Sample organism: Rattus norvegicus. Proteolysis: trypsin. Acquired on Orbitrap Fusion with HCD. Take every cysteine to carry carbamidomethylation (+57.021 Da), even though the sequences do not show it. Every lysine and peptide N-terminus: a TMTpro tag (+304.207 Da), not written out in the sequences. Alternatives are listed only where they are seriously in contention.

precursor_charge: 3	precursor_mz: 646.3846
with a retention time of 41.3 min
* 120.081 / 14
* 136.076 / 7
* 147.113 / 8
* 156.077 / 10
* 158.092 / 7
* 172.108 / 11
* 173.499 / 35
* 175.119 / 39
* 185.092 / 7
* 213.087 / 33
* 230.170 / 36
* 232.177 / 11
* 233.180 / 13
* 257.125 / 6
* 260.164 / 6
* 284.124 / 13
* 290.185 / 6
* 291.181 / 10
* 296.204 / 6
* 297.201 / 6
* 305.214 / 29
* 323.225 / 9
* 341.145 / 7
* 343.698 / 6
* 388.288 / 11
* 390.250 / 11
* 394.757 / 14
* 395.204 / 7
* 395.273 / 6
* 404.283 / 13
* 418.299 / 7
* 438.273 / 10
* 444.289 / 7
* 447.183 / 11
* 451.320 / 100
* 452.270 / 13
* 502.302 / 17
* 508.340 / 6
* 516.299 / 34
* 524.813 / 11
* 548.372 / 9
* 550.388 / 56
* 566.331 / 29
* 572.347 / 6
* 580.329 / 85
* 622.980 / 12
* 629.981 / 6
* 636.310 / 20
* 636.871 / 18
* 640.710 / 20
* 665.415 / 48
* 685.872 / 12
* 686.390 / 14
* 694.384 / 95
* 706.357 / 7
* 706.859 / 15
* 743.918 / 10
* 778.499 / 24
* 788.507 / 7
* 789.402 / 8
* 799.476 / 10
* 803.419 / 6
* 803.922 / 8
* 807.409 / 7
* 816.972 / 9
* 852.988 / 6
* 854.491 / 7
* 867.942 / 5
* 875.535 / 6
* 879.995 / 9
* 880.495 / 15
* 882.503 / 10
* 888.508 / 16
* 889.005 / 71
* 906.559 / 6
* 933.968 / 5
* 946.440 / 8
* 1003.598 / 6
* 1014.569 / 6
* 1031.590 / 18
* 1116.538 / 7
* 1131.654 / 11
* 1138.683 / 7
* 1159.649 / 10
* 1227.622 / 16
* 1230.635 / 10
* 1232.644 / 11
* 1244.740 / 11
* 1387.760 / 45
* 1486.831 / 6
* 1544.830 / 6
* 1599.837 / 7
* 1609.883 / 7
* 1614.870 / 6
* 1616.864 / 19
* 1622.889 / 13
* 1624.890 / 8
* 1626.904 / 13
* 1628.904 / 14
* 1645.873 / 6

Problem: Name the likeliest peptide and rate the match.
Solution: RQNLSQQLDVK
Confidence in the match: 99%

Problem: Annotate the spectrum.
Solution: 257.125 is int QQ; 305.214 is intact tag; 343.698 is b3-NH3++; 451.320 is y1; 452.270 is b5++; 516.299 is b6++; 550.388 is y2; 572.347 is b2-NH3; 580.329 is b7++; 636.871 is b8++; 640.710 is parent-NH3+++; 665.415 is y3; 685.872 is b9-NH3++; 686.390 is b3-NH3; 694.384 is b9++; 743.918 is b10++; 778.499 is y4; 799.476 is b4-NH3; 906.559 is y5; 1003.598 is a6; 1014.569 is b6-NH3; 1031.590 is b6; 1131.654 is a7; 1159.649 is b7; 1387.760 is b9; 1486.831 is b10

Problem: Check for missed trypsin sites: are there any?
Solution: 1 left uncut: after R1.

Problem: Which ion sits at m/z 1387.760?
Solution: m/z 1387.760, ion b9, the first 9 residues (RQNLSQQLD), charge 1+.

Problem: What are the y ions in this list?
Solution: y1, y2, y3, y4 and y5.